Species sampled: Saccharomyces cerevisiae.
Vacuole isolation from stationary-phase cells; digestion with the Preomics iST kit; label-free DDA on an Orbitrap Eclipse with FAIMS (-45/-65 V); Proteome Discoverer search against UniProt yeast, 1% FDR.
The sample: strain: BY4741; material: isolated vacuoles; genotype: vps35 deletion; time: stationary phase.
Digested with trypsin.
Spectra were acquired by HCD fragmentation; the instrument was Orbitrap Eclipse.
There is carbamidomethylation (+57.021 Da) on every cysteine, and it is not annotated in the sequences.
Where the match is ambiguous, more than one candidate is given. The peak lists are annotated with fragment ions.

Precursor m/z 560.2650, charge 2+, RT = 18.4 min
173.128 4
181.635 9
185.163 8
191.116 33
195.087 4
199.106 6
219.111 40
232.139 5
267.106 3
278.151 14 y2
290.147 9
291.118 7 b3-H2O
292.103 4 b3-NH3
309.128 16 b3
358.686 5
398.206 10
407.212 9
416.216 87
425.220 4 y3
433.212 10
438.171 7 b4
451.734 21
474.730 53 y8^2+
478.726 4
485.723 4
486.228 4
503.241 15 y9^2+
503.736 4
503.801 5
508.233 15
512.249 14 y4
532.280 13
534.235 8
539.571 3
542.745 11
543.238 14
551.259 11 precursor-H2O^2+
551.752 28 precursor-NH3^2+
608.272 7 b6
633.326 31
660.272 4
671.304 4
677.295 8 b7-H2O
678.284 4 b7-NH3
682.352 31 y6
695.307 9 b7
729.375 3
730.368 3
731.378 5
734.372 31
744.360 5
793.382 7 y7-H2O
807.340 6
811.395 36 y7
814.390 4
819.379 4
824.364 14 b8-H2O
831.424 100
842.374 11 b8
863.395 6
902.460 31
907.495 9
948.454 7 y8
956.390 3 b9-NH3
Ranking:
  NGHEGISFMK: very strong, 99%
Calculated mass: 1118.5179 Da
Cleavages seen: 7 of 9
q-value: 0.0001
From protein: Vacuole transporter chaperone complex subunit 5 (VTC5, P38966)
Residues: 169-178
Taxon: Saccharomyces cerevisiae
Likely interfering peptide: AFAPTTVNSGR (2+), giving b2 219.111, y2 232.139, b3 290.147, y4 433.212, y5 532.280, y6 633.326, y7 734.372, y8 831.424, y9 902.460